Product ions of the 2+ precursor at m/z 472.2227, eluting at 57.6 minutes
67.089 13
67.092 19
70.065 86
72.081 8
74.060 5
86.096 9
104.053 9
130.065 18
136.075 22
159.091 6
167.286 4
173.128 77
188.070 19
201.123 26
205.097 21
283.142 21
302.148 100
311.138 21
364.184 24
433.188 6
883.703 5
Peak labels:
ion	m/z
y1 +W	205.097
y2 +P	302.148
y3 +M	433.188
b2 +TV	201.123
b3 +Y	364.184
a1	74.060
a2	173.128
internal YF-CO	283.142
internal YF	311.138
Imm-P	70.065
Imm-V	72.081
Imm-M	104.053
Imm-Y	136.075
Imm-W	159.091
Peptide: TVYFMPW (very strong, 98%)
Modified residues: none | Chemical formula: C48H62N8O10S | Monoisotopic mass: 942.4310 Da | Precursor error: -0.1 ppm | Matched intensity: 83% | Cleavages seen: 5 of 6 | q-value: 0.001 | Measured neutral mass: 942.431 Da | Peptide ends: one end was not made by the enzyme | Order not fixed by the main ion series: T1-V2

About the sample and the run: The biological source of the sample is Nezara viridula. Salivary gland proteomes of two phytophagous stink bugs, the invasive brown marmorated stink bug and the native southern green stink bug, were characterised by LC-MS/MS to compare salivary protein functions relevant to plant-insect interactions. This part of the dataset holds the southern green stink bug sample. Salivary glands from four mature females dissected, crushed and sonicated in extraction buffer; reduced, alkylated, cleaned up with a 2D Clean-Up Kit, digested in solution with trypsin; LC-MS/MS on Q Exactive Plus, positive ion mode. Recorded for this sample: material: salivary glands; sex and stage: mature female; extract: soluble protein extract, trypsin digest. The protease used was trypsin. MS instrument: Q Exactive Plus.